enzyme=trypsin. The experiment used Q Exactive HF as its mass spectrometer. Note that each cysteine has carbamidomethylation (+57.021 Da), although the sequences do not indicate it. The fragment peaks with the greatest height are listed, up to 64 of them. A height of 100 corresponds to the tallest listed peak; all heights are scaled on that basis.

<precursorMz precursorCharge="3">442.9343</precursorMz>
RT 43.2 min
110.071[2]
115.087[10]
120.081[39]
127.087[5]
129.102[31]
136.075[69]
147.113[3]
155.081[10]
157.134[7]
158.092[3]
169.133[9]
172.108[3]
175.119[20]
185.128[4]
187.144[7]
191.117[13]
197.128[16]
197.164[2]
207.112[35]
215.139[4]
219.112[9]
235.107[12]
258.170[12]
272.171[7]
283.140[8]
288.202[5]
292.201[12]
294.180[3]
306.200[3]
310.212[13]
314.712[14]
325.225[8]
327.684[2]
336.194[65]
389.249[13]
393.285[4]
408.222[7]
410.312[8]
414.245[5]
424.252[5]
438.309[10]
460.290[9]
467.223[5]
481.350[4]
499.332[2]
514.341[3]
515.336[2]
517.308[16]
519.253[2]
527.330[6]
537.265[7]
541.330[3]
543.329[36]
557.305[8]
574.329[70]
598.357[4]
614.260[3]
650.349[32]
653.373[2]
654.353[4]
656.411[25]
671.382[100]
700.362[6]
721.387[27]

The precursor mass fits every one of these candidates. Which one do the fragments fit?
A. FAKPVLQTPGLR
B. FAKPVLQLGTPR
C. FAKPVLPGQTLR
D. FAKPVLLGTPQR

Answer: C
Matched fragment ions of the b and y series: 8 for A, 7 for B, 11 for C and 7 for D.

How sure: 99%
Fragment matches:
120.081,imm F
127.087,internal PG-CO
155.081,internal PG
158.092,y1-NH3
169.133,internal PV-CO
175.119,y1
187.144,internal TL-CO
191.117,a2
197.128,internal PV
215.139,internal TL
219.112,b2
272.171,b5^2
283.140,internal PGQ
288.202,y2
310.212,internal PVL
325.225,internal KPV
327.684,y6-NH3^2
336.194,y6^2
389.249,y3
438.309,internal KPVL
515.336,a5
517.308,y4
543.329,b5
557.305,y5-NH3
574.329,y5
653.373,y6-H2O
654.353,y6-NH3
656.411,b6
671.382,y6